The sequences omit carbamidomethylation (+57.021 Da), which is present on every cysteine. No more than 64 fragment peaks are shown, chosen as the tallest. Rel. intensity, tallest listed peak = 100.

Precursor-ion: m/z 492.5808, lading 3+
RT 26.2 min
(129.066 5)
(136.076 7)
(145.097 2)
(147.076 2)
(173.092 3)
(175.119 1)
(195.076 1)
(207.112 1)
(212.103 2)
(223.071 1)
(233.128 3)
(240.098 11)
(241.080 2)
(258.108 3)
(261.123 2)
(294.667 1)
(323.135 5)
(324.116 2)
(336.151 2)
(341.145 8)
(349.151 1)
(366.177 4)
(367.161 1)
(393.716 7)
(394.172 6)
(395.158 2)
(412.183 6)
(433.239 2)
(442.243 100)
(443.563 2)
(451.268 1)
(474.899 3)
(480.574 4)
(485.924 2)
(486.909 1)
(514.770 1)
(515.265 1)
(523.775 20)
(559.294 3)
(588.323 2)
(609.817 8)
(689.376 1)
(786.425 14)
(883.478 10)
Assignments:
Y immonium	136.076
TA-CO internal	145.097
TA internal	173.092
y1	175.119
YP-CO internal	233.128
b2-H2O	240.098
b2-NH3	241.080
b2	258.108
YP internal	261.123
y4 2+	294.667
b3-H2O	341.145
y6 2+	393.716
b4-H2O	412.183
y7-H2O 2+	433.239
y7 2+	442.243
y3	451.268
precursor-NH3 3+	486.909
y8-H2O 2+	514.770
y8-NH3 2+	515.265
y8 2+	523.775
y9 2+	559.294
y4	588.323
y10 2+	609.817
y5	689.376
y6	786.425
y7	883.478
Peptide: EQTAYPPTHYIR (secure)
Elemental formula: C67H98N18O20 | Calculated mass: 1474.7205 Da | Precursor error: +0.1 ppm | Intensity explained: 82% | Bond coverage: 9 of 11 | Precursor neutral mass: 1474.721 Da | Residues whose order the peaks leave open: E1-Q2, Y10-I11

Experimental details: Recorded for this sample: run type: standard. Fragmentation type: HCD. Origin: chemical peptide synthesis.